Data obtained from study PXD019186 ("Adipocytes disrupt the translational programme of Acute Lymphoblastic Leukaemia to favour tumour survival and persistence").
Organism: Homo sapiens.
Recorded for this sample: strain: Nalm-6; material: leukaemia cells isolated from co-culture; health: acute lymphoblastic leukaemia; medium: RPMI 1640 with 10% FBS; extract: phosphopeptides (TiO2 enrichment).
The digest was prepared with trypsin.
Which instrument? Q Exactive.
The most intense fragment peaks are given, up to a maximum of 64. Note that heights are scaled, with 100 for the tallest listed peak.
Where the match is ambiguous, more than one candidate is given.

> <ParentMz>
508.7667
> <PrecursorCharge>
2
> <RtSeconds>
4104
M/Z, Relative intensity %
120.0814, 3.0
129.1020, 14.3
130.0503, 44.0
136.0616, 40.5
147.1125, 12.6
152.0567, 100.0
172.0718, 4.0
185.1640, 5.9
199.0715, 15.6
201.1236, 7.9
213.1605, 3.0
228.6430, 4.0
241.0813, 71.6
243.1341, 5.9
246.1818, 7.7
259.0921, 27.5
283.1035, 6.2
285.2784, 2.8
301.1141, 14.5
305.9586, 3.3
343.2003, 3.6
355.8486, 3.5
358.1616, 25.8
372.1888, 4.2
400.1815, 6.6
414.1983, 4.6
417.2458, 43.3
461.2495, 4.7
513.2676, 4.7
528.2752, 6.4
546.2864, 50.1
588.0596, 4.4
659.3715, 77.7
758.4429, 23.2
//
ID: EEVIENGVK
Assignment confidence: 55%
Other candidates: EEIVENGVK - 20%; anything else - 25%
These differ by one swap of neighbours.
Observed mass: 1015.519 Da
Peaks accounted for (top candidate): y_1-H2O = 129.1020, y_1 = 147.1125, internal NG = 172.0718, internal VI-CO = 185.1640, internal VI = 213.1605, b_2-H2O = 241.0813, internal IE = 243.1341, y_2 = 246.1818, b_2 = 259.0921, internal ENG-H2O = 283.1035, internal ENG = 301.1141, b_3 = 358.1616, internal ENGV = 400.1815, internal IENG = 414.1983, y_4 = 417.2458, y_5-H2O = 528.2752, y_5 = 546.2864, y_6 = 659.3715, y_7 = 758.4429